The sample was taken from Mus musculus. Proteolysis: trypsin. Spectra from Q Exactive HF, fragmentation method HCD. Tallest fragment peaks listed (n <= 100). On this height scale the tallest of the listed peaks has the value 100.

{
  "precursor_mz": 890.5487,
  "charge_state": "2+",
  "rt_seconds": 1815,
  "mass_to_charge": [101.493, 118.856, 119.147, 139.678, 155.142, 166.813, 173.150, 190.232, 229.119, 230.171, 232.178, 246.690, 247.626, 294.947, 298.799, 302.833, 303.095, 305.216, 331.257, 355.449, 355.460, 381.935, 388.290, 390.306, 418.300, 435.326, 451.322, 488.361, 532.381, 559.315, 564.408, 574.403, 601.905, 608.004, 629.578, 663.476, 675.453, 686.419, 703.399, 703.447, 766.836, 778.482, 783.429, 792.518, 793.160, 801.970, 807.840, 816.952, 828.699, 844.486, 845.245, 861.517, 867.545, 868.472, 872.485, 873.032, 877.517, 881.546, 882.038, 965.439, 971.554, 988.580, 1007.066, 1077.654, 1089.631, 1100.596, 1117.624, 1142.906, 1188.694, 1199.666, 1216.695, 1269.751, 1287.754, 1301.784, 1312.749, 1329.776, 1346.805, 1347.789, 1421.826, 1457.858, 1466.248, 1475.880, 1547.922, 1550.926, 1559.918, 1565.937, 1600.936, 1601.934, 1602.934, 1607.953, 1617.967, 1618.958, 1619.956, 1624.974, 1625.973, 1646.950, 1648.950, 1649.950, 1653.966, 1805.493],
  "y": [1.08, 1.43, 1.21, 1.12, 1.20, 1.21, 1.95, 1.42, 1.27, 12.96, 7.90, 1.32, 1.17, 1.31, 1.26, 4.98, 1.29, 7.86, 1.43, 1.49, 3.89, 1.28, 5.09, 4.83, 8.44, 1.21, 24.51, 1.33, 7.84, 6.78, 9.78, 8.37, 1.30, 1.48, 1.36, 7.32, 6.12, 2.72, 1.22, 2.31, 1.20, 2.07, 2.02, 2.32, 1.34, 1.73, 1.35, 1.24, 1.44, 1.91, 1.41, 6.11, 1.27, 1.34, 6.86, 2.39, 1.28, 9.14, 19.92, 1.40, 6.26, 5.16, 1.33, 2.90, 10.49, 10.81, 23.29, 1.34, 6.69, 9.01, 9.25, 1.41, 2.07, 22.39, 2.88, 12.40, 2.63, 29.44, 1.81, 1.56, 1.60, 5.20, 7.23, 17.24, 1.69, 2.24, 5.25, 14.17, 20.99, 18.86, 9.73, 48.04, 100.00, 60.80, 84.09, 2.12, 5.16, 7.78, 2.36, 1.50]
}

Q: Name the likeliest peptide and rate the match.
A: [+304.2071]-IREGEVEVLK[+304.2071]
Confidence: 99%

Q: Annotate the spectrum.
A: y1 at 451.322, b7 at 1117.624, a9 at 1301.784, prec-NH3^2+ at 882.038, b9 at 1329.776, b7-NH3 at 1100.596, a7 at 1089.631, y2 at 564.408, b8 at 1216.695, prec-H2O^2+ at 881.546, b8-NH3 at 1199.666, b1 at 418.300, b2 at 574.403, intact tag at 305.216, y3 at 663.476, b5-NH3 at 872.485, b7^2+ at 559.315, y8-H2O at 1188.694, b6-NH3 at 971.554, a3 at 675.453, b6 at 988.580, a1 at 390.306, y7 at 1077.654, b9-NH3 at 1312.749, b3-NH3 at 686.419, y4 at 792.518, b3 at 703.447

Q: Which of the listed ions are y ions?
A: y1, y2, y3, y4 and y7.

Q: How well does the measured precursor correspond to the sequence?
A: The m/z calculates to 890.5448, so the error is +4.3 ppm.

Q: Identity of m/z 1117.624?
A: The ion b7 accounts for m/z 1117.624: the first 7 residues (IREGEVE), charge 1+.

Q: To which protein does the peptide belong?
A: Caveolae-associated protein 1 (Cavin1, O54724), residues 330 to 339.